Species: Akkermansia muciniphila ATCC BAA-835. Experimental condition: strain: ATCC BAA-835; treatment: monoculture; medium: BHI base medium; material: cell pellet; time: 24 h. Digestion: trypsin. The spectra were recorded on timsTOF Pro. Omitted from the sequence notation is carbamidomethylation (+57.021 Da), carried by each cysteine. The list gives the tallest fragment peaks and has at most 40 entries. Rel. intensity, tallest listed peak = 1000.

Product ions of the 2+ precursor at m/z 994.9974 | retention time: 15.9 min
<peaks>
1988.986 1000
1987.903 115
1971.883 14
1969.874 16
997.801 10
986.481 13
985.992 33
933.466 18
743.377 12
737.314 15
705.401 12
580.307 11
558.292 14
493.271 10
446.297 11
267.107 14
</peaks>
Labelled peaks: b2 at 267.107 | y4 at 446.297 | b4 at 493.271 | b5 at 580.307 | b6 at 743.377 | y9 at 933.466 | p-H2O(2+) at 985.992 | p-NH3(2+) at 986.481 | p at 1988.986
What it could be:
1. HELLSYEAIDNGNSVTVK, probability 90%
PTMs: none; Mass error: -2.4 ppm; Matched intensity: 85%; Cleavages seen: 6 of 17; Measured neutral mass: 1987.980 Da